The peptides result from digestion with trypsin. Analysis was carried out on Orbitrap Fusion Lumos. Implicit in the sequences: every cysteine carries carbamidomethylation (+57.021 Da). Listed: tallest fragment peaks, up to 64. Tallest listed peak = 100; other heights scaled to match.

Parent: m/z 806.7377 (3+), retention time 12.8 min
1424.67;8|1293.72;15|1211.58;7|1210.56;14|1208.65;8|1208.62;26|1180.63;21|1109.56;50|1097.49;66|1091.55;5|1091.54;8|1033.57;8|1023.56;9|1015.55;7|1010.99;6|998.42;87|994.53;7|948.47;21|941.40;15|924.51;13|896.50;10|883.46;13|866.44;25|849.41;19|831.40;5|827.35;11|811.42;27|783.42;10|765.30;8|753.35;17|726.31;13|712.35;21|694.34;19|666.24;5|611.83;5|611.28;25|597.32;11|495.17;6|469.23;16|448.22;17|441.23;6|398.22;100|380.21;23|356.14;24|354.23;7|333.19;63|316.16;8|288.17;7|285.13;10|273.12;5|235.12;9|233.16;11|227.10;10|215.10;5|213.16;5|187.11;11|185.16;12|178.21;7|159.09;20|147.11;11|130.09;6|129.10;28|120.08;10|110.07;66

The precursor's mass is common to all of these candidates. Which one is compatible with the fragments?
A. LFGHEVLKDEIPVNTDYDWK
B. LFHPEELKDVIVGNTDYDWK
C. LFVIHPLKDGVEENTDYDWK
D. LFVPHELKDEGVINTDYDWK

LFHPEELKDVIVGNTDYDWK, listed as B. The counts of b and y ions that match are 7 for A, 18 for B, 7 for C and 9 for D.

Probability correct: 99%
Matched peaks:
b3: 398.22
y8: 998.42
y9: 1097.49
Imm-H: 110.07
y2: 333.19
b9: 1109.56
y1-H2O: 129.10
b10: 1208.62
y4: 611.28
b7: 866.44
PEE internal: 356.14
b3-H2O: 380.21
PEELKD internal: 712.35
a10: 1180.63
Imm-W: 159.09
b6: 753.35
y3: 448.22
PEEL internal: 469.23
y7: 941.40
y10: 1210.56
y5: 726.31
VI-CO internal: 185.16
y6: 827.35
y1: 147.11
a2: 233.16
DV-CO internal: 187.11
PEELK internal: 597.32
PE internal: 227.10
Imm-F: 120.08
FH internal: 285.13
HP internal: 235.12
y12: 1424.67
y2-NH3: 316.16
b8: 994.53
y1-NH3: 130.09
TDYD internal: 495.17
y17++: 1010.99
b9-H2O: 1091.55
GNT internal: 273.12
VI internal: 213.16
DV internal: 215.10